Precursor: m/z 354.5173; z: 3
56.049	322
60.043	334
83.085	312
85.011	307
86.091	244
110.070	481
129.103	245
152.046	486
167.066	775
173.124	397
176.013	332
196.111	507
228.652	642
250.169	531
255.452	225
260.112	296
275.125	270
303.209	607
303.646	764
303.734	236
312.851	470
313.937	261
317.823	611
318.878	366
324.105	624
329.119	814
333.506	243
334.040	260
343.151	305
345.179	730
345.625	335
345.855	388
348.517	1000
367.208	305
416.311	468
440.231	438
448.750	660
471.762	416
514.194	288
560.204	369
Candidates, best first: none found

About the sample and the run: The sample comes from Morus alba. Lyophilized cells washed, phenol protein extraction, methanol/ammonium acetate precipitation, trypsin digestion, C18 cleanup; Agilent 1290 UHPLC with AdvanceBio Peptide mapping column, 3-40% ACN gradient, 6550 iFunnel Q-TOF, Auto MS/MS top 20, label-free. Conditions of this sample: material: suspension culture cells; extract: total protein, phenol extraction, tryptic digest; time: 24 h. Cleaved with trypsin. Mass spectrometer: 6550 iFunnel Q-TOF LC/MS. Fragmentation method: CID.